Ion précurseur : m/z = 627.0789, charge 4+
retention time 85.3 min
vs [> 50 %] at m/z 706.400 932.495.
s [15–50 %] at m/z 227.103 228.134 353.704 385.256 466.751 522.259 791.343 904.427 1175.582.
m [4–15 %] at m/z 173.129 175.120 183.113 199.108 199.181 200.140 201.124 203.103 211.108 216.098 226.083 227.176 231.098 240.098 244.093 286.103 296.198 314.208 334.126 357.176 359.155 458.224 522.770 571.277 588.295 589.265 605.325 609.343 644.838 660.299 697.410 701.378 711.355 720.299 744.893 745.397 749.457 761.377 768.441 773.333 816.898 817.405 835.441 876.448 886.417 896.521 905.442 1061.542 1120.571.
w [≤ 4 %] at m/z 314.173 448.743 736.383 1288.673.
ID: TEQVMMALLSLINEPEPSHPIR
Assignment confidence: 0.99
Modified residues: none
Chemical formula: C109H181N29O34S2
Precursor mass error: +3.9 ppm
Matched intensity: 82%
Bonds covered: 18 of 21
Precursor neutral mass: 2504.286 Da
Order taken from the database: T1-E2, S18-H19, P20-I21
Fragment annotation: 173.129 -> internal LS-CO; 175.120 -> y1; 183.113 -> internal LS-H2O; 199.108 -> internal EP-CO; 199.181 -> internal LL-CO; 200.140 -> internal QV-CO; 201.124 -> internal LS; 203.103 -> a2; 216.098 -> internal NE-CO; 226.083 -> internal NE-H2O; 227.103 -> internal EP; 227.176 -> internal LL; 228.134 -> internal QV; 231.098 -> b2; 244.093 -> internal NE; 296.198 -> internal LLS-H2O; 314.208 -> internal LLS; 334.126 -> internal MMA; 353.704 -> y6++; 357.176 -> internal EQV; 359.155 -> b3; 385.256 -> y3; 458.224 -> b4; 466.751 -> y8++; 588.295 -> y10++; 589.265 -> b5; 609.343 -> y5; 644.838 -> y11++; 701.378 -> y12++; 706.400 -> y6; 720.299 -> b6; 736.383 -> y13-NH3++; 744.893 -> y13++; 745.397 -> y13++ M+1; 773.333 -> b7-H2O; 791.343 -> b7; 835.441 -> y7; 886.417 -> b8-H2O; 904.427 -> b8; 932.495 -> y8; 1061.542 -> y9; 1175.582 -> y10; 1288.673 -> y11

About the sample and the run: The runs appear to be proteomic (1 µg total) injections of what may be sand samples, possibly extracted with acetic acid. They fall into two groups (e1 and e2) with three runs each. For digestion, trypsin was used. Fragmented by HCD.